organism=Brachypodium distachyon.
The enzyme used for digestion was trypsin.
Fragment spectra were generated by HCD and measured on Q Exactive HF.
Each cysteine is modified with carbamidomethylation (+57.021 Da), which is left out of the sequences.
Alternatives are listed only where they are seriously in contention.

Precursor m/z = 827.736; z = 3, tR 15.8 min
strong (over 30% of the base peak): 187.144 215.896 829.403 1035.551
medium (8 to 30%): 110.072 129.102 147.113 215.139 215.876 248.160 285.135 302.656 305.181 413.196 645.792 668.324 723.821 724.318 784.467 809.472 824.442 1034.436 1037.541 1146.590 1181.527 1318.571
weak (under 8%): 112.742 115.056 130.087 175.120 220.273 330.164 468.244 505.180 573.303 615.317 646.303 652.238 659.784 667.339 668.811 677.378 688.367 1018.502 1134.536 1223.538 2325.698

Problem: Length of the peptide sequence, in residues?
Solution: Number of residues: 22.

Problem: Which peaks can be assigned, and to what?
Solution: y10 at 1035.551, a2 at 187.144, immonium H at 110.072, y1-H2O at 129.102, y2 at 248.160, b4-H2O at 413.196, b2 at 215.139, int FH at 285.135, b12^2+ M+1 at 724.318, y1 at 147.113, b11 at 1318.571, y8 at 824.442, b9 at 1034.436, b12^2+ at 723.821, y11-NH3 at 1146.590, b10 at 1181.527, b3 at 330.164, y7 at 677.378, b11^2+ at 659.784, b6 at 667.339, int HHDD at 505.180, y11-H2O^2+ at 573.303, y10-NH3 at 1018.502, y1-NH3 at 130.087

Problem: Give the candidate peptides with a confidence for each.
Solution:
#1 TLDTVHHDDFHQPNFGTASITK (very strong, 99%)

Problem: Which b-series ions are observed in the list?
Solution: b2, b3, b6, b9, b10, b11 and b12.

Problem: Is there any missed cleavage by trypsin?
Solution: No.